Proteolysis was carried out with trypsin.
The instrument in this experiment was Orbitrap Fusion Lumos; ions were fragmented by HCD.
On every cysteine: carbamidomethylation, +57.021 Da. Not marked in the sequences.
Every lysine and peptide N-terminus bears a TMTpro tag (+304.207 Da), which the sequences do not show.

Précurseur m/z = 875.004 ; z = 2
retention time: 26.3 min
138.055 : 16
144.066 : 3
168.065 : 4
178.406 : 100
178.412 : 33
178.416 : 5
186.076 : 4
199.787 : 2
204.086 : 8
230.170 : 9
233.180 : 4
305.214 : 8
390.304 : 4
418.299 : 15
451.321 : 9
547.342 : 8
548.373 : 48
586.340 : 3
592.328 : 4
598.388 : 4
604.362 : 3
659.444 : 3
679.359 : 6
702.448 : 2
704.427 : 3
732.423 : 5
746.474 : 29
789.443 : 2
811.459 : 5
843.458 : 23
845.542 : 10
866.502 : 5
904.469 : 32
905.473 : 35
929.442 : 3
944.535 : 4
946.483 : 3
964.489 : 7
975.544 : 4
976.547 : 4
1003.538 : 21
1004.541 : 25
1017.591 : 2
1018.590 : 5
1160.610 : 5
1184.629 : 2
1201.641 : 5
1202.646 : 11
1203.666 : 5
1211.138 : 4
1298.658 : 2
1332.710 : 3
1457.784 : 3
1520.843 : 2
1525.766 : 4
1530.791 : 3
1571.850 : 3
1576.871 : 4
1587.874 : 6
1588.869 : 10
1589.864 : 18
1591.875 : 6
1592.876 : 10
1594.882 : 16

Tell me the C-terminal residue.
Lysine, symbol K.

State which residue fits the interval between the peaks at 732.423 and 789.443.
Gap of 57.020 observed, consistent with residue mass 57.021 for glycine (G).

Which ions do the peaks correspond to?
451.32 is y1 +K, 548.37 is y2 +P, 746.47 is y4 +PT, 845.54 is y5 +V, 1017.59 is y7 +GD, 418.30 is b1 +L, 547.34 is b2 +E, 604.36 is b3 +G, 732.42 is b4 +Q, 789.44 is b5 +G, 904.47 is b6 +D, 1003.54 is b7 +V, 1201.64 is b9 +PT, 390.30 is a1, 704.43 is a4, 975.54 is a7, 305.21 is cleaved tag, 905.47 is b6 isotope, 976.55 is a7 isotope, 1004.54 is b7 isotope

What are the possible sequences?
{"LEGQGDVPTPK": 0.99}

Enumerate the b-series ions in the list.
b1, b2, b3, b4, b5, b6, b7 and b9.